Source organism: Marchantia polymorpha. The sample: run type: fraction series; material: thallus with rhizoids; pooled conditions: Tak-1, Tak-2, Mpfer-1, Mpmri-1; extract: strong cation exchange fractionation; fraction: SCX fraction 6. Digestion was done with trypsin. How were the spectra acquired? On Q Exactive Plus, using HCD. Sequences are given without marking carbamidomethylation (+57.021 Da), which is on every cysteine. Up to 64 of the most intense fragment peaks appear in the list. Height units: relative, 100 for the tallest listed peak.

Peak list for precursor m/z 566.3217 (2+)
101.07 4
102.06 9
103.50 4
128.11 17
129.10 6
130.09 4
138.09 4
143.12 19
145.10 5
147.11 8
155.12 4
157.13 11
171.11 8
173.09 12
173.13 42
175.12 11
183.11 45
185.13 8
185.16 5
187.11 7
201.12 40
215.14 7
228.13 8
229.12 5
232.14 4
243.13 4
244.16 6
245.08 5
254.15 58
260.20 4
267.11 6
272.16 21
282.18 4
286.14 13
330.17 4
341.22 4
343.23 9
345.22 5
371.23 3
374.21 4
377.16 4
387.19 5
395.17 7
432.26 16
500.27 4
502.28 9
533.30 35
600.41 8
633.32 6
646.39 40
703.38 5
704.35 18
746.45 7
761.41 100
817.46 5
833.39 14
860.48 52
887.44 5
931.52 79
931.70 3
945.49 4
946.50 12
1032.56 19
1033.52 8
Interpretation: VTAVDLTSLGR
Probability correct: 0.99
Chemical formula: C48H86N14O17
Cleavages seen: 10 of 10
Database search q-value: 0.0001
Assigned peaks:
- 761.41: y7+
- 931.52: y9+
- 254.15: b3-H2O+
- 860.48: y8+
- 183.11: b2-H2O+
- 173.13: a2+
- 646.39: y6+
- 201.12: b2+
- 533.30: y5+
- 272.16: b3+
- 143.12: int AV-CO
- 1032.56: y10+
- 432.26: y4+
- 286.14: int AVD
- 173.09: int TA
- 175.12: y1+
- 343.23: a4+
- 171.11: int AV
- 215.14: int LT
- 244.16: a3+
- 145.10: int TA-CO
- 229.12: int DL
- 387.19: int TAVD
- 345.22: y3+
- 232.14: y2+
- 330.17: int DLT
- 371.23: b4+
Apparently also in the isolation window: VSLEACVQAR/2 at m/z 566.79, with b2+ 187.11, y3+ 374.21, b5+ 500.27, y5+ 633.32, y6+ 704.35, y7+ 833.39